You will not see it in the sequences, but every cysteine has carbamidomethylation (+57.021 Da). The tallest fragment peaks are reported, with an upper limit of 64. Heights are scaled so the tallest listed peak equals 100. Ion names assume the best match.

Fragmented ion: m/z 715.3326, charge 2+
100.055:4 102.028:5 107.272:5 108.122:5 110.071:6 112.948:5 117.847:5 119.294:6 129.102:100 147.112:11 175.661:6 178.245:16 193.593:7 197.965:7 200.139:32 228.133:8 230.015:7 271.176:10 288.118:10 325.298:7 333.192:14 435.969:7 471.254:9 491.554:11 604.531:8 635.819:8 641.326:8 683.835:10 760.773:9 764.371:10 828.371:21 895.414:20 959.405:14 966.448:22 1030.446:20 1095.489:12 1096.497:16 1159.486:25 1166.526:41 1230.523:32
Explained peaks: y1 = 147.112 | y2 = 333.192 | y6 = 828.371 | y7 = 959.405 | y8 = 1030.446 | y9 = 1159.486 | y10 = 1230.523 | b2 = 200.139 | b3 = 271.176 | b5 = 471.254 | y1-H2O = 129.102 | y6-CH4SO = 764.371 | y7-CH4SO = 895.414 | y8-CH4SO = 966.448 | y9-CH4SO = 1095.489 | y10-CH4SO = 1166.526 | y9-CH4SO M+1 = 1096.497
Peptide call: AKAEAMYNAM(ox)WK 95%
Calculated monoisotopic mass: 1428.6530 Da; Mass error: -1.6 ppm; Cleavages seen: 7 of 11

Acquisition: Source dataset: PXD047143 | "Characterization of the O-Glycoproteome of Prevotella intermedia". Source species: Prevotella intermedia ATCC 25611 = DSM 20706. Sample details: strain: ATCC 25611. The proteins were cleaved with trypsin. These spectra were measured on Orbitrap Fusion Lumos.